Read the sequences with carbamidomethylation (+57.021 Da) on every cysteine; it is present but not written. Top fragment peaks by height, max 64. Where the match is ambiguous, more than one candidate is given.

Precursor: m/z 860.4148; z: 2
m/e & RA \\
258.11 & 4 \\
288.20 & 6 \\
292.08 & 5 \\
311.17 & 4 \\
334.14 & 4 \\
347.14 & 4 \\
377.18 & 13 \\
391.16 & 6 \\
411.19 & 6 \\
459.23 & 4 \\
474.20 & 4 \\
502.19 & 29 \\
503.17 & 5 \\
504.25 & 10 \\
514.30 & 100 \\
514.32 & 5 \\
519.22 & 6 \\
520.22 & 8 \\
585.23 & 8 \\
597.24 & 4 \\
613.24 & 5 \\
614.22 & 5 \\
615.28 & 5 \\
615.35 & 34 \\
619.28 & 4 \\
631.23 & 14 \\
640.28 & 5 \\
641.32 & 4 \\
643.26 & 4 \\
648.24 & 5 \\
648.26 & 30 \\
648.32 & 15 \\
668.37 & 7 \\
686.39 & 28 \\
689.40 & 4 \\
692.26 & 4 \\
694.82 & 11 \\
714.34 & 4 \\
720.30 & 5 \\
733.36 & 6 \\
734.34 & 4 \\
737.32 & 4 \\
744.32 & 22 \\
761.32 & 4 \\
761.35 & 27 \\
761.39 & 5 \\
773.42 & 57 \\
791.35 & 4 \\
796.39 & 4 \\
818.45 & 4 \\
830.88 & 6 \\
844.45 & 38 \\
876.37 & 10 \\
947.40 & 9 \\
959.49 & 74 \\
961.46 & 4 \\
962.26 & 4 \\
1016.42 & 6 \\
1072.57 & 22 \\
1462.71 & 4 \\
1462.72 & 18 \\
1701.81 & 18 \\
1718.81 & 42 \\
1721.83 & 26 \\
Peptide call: GAEFNEIDASATPELR
Confidence in the match: 0.99
Could also be: none close
Formula: C73H114N20O28 | Calculated mass: 1718.8111 Da | Matched intensity: 63% | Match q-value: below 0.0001 | Protein match: Glutaredoxin (grxC, Q57B16) | Order taken from the database: G1-A2, F4-N5, P13-E14, L15-R16
What each peak is:
288.20,y_2
514.30,y_4
615.35,y_5
686.39,y_6
773.42,y_7
844.45,y_8
959.49,y_9
1072.57,y_10
1462.71,y_13
796.39,y_14(2+)
258.11,b_3
519.22,b_5
648.26,b_6
761.35,b_7
876.37,b_8
947.40,b_9
668.37,y_6-H2O
502.19,b_5-NH3
631.23,b_6-NH3
744.32,b_7-NH3
733.36,a_7
391.16,int EFN

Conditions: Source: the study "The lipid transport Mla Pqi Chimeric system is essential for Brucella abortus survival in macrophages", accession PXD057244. Derived from Brucella abortus. Sample conditions: material: cell lysate; extract: Strep-tag affinity pull-down of MpcA (MagStrep XT beads). Digestion: trypsin. The data come from timsTOF Pro.